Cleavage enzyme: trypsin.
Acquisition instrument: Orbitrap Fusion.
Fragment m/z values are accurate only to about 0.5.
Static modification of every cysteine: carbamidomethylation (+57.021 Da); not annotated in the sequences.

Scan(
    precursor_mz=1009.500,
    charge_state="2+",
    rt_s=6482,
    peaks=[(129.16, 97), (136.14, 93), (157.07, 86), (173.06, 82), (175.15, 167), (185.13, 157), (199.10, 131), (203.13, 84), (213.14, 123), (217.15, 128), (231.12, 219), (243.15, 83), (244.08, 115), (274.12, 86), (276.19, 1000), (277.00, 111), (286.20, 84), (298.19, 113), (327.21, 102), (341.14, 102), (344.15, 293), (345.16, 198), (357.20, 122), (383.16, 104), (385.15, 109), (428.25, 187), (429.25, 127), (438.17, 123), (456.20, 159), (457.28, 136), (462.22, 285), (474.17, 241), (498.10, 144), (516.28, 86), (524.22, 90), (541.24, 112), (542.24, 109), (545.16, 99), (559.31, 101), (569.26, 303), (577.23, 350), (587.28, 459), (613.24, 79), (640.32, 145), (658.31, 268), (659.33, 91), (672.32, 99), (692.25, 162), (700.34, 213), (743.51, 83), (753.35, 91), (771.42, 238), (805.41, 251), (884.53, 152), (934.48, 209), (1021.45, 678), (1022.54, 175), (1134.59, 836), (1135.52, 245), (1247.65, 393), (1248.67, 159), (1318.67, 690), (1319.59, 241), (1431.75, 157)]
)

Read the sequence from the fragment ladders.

Precursor neutral mass is 2016.985 Da (m/z 1009.500, charge state 2+).

y ions, from the C-terminus, starting at water plus a proton (19.018):
y1 175.15: +156.13 = R
y2 276.19: +101.04 = T
y? 462.22: +186.03 = perhaps W, or A + D, or E + G, or S + V (order unknown)
y? 577.23: +115.01 = D
y? 692.25: +115.02 = D
y? 805.41: +113.16 = L/I
y? 934.48: +129.07 = E
y? 1021.45: +86.97 = S
y? 1134.59: +113.14 = L/I
y? 1247.65: +113.06 = L/I
y? 1318.67: +71.02 = A
y? 1431.75: +113.08 = L/I
Last y ion to whole peptide (MH+): 586.24 = a gap that this step does not resolve

We read the b series from the N-terminus, starting from a proton (1.007):
b? 129.16: +128.15 = perhaps K/Q, or A + G (order unknown)
b? 244.08: +114.92 = D
b? 345.16: +101.08 = T
b? 474.17: +129.01 = E
b? 587.28: +113.11 = L/I
b? 700.34: +113.06 = L/I
b? 771.42: +71.08 = A
b? 884.53: +113.11 = L/I

Putting the steps together: <128.15>DTELLALLSELDD<186.03>TR. This is not a full sequence. Mass does not tell L from I, so L stands for either.

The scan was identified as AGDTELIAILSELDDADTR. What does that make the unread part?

128.15: AG, 128.059 by calculation
186.03: AD, 186.064 by calculation
Total: 2016.985 Da calculated, 2016.985 Da from the precursor.

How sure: confident, 99%
Peak annotations:
129.16	b2
157.07	y1-18
175.15	y1
244.08	b3
276.19	y2
327.21	b4-18
345.16	b4
456.20	b5-18
462.22	y4
474.17	b5
559.31	a6 or y5-18
569.26	b6-18
577.23	y5
587.28	b6
672.32	a7
692.25	y6
700.34	b7
743.51	a8
753.35	b8-18
771.42	b8
805.41	y7
884.53	b9
934.48	y8
1021.45	y9
1022.54	y9 13C
1134.59	y10
1135.52	y10 13C
1247.65	y11
1248.67	y11 13C
1318.67	y12
1319.59	y12 13C
1431.75	y13